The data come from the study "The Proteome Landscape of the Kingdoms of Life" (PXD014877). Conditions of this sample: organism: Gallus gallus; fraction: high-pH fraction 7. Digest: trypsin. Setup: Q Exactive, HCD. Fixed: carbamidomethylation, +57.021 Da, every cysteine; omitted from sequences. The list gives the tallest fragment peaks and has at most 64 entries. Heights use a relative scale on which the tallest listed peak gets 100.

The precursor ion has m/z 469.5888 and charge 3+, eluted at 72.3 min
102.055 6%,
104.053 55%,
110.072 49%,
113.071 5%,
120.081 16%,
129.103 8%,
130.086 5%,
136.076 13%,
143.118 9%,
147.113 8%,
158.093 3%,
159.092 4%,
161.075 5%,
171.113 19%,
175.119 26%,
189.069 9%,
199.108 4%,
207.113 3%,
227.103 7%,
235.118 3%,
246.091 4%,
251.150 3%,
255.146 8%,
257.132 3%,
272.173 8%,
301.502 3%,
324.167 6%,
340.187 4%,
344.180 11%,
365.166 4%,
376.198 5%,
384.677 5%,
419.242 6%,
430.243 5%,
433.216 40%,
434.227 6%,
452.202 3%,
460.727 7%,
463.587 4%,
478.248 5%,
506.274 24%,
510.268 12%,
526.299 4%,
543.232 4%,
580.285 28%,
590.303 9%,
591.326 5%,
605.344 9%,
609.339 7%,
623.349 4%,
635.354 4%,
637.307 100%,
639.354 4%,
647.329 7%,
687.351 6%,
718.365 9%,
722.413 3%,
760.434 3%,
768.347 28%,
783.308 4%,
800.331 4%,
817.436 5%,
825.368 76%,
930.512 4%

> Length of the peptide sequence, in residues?
Residues: 12.

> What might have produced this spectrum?
HPELLVAHAYTR
Confidence: very high

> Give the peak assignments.
immonium H (110.072), y1 (175.119), immonium Y (136.076), y4 (510.268), y6 (718.365), y5 (647.329), immonium E (102.055), y5++ (324.167), y7 (817.436), parent-H2O+++ (463.587), y11++ (635.354), y8 (930.512), b2 (235.118), b7 (760.434), y1-NH3 (158.093)
Likely co-fragmented peptide: QHYNAGEVSFPR (3+, m/z 468.89): y2 (272.173), y3 (419.242), y4 (506.274), b4 (543.232), y5 (605.344), b7 (800.331)